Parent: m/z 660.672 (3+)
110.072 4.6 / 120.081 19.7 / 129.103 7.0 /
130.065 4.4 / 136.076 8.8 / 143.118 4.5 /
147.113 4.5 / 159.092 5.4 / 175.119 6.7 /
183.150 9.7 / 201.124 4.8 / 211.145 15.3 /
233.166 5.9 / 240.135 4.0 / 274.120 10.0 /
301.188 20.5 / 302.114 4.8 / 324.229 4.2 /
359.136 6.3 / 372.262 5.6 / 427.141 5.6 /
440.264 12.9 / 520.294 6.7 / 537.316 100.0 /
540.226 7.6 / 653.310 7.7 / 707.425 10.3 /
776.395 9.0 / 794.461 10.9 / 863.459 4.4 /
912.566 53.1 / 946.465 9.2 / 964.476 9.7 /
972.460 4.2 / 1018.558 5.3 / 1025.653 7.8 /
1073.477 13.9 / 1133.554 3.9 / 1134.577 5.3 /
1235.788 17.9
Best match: no peptide assigned
Observed mass: 1978.994 Da

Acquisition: Organism: Trypanosoma brucei. Proteins were cut into peptides with trypsin. Measured on Q Exactive. Processing: isotope clusters collapsed and converted to charge 1; other peaks left as measured.